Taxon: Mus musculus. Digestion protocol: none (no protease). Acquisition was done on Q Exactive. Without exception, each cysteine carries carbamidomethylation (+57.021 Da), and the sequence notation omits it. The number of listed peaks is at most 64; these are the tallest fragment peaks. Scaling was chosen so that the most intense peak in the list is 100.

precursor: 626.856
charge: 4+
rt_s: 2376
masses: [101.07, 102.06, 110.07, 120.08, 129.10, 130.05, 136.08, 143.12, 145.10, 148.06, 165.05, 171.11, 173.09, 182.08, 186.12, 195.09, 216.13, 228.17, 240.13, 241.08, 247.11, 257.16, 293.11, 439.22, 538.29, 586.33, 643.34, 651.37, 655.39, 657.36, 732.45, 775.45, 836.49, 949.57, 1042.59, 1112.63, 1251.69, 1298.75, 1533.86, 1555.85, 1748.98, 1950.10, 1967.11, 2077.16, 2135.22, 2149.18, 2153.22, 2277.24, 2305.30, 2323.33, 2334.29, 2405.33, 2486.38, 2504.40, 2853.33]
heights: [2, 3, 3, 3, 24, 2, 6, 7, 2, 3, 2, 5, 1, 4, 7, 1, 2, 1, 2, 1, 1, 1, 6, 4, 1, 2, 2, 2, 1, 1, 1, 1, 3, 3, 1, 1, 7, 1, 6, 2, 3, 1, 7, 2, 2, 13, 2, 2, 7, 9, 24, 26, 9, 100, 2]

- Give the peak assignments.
  immonium Q 101.07; immonium E 102.06; immonium Y 136.08; a2 143.12; b2 171.11; y1 182.08; internal-GK 186.12; internal-SK 216.13; internal-VK 228.17; internal-QK 257.16; y2-H2O 293.11; y3 439.22; y4 538.29; b7 643.34; y5 651.37; y7 836.49; y8 949.57; b11 1042.59; b13 1298.75; y13 1533.86; b15 1555.85; y15 1748.98; b19-NH3 1950.10; b19 1967.11; y19 2149.18; y20 2277.24; b22-H2O 2305.30; b22 2323.33; y21 2334.29; y22 2405.33; prec 2504.40

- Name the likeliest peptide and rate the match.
  VAGKGETLSKAQKQELGKLVKEY
Assignment confidence: confident

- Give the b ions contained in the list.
  b2, b7, b11, b13, b15, b19 and b22.

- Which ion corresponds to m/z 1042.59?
  What appears at m/z 1042.59 is b11, namely the first 11 residues (VAGKGETLSKA), charge 1+.

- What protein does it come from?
  RIKEN cDNA 5430402E10 gene (5430402E10Rik, Q9D3N5), residues 133 to 155 (not unique: other genes encoding it, 1).

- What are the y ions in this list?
  y1, y3, y4, y5, y7, y8, y13, y15, y19, y20, y21 and y22.